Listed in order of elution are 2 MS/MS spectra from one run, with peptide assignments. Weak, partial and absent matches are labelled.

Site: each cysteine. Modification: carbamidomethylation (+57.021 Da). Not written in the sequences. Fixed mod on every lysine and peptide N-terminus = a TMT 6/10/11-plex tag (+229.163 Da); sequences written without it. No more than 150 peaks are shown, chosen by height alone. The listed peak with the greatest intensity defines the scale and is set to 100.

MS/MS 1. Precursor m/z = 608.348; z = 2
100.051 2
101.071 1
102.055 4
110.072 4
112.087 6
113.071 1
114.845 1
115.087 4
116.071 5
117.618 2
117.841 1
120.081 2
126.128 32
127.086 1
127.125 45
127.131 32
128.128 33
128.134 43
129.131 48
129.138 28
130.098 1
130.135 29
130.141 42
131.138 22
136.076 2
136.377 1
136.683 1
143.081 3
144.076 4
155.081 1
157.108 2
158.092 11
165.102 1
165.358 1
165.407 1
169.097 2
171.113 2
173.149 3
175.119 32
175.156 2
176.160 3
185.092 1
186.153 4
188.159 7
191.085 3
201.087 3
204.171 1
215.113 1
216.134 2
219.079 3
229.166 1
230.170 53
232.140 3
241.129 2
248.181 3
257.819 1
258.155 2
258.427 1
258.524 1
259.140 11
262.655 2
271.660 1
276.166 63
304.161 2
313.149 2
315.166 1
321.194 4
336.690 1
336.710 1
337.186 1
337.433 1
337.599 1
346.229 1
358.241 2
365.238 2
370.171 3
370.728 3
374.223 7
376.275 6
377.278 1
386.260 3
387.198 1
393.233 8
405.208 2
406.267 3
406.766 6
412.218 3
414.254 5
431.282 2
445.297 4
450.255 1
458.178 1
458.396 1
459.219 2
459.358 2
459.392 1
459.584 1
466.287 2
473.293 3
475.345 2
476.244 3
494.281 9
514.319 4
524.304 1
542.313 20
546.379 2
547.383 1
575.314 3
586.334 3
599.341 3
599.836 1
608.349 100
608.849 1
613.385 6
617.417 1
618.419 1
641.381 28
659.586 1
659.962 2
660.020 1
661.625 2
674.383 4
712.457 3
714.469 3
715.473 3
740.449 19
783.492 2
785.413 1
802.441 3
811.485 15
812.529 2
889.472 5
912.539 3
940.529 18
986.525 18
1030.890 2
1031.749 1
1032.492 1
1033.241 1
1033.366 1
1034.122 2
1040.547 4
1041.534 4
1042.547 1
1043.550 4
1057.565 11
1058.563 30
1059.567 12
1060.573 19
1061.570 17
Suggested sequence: unassigned
Observed mass: 1214.681 Da

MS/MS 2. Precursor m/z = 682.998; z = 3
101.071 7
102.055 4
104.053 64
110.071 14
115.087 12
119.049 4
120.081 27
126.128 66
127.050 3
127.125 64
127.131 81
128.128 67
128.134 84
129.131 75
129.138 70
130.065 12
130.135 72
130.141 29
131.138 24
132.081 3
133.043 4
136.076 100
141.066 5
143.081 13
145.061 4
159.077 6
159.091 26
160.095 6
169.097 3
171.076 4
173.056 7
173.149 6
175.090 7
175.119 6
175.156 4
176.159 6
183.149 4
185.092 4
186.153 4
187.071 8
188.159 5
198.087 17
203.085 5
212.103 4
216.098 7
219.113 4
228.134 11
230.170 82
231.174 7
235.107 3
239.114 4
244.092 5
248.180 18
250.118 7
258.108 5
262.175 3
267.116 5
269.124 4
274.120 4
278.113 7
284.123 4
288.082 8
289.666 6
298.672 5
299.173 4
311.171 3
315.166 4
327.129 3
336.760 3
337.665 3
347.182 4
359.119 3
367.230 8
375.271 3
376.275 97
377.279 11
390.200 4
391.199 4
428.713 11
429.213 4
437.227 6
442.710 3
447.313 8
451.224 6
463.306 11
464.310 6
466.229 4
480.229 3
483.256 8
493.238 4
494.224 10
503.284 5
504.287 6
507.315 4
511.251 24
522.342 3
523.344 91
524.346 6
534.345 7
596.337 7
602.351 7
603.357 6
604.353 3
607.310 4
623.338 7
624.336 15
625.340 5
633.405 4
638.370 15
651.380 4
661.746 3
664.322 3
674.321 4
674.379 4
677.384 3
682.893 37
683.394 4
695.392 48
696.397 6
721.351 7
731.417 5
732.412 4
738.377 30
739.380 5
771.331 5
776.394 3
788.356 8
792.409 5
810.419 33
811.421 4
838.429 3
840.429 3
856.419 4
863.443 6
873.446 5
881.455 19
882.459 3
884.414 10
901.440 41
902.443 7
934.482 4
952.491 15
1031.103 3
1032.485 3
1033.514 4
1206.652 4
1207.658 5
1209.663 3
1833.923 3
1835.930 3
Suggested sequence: unassigned
Observed mass: 2045.972 Da

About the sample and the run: The sample derives from Mus musculus. Proteins were proteolysed with trypsin. Instrument used: Q Exactive. Fragmentation used: HCD.